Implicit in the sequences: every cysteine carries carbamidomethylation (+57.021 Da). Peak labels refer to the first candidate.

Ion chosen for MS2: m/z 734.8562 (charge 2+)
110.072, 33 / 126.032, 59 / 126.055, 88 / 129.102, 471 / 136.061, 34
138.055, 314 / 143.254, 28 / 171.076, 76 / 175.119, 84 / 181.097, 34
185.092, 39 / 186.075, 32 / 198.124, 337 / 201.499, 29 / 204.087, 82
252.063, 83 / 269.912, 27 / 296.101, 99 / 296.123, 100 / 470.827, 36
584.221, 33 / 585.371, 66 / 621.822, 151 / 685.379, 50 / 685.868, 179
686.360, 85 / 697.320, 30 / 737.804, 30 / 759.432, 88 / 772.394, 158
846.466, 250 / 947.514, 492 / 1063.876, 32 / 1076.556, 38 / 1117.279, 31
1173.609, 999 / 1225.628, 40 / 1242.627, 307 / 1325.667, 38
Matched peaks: 175.12 [y(1)+], 585.37 [y(5)+], 759.43 [y(7)+], 846.47 [y(8)+], 947.51 [y(9)+], 1076.56 [y(10)+], 1173.61 [y(11)+], 296.10 [b(2)+], 1242.63 [y(12)-H3PO4+], 621.82 [y(12)-H3PO4++], 198.12 [b(2)-H3PO4+], 685.87 [prec-H3PO4++], 185.09 [int(SP)]
Sequence: KS[Phospho]PETSSSPSLLR
Probability correct: 0.99
Chemical formula: C58H102N17O25P | Mass error: +0.5 ppm | Matched intensity: 60% | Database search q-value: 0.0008 | Protein: Phosphodiesterase (A0A913XXH7) | Protein positions: 460-472 | Organism: Exaiptasia diaphana

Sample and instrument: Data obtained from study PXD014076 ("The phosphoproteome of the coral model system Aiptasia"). Organism(s): Exaiptasia diaphana. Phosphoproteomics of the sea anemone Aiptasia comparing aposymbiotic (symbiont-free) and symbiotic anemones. Experimental condition: material: whole anemones; extract: TiO2 phosphopeptide enrichment after high pH fractionation. The digest was prepared with trypsin. Processing: isotope clusters collapsed and converted to charge 1; other peaks left as measured.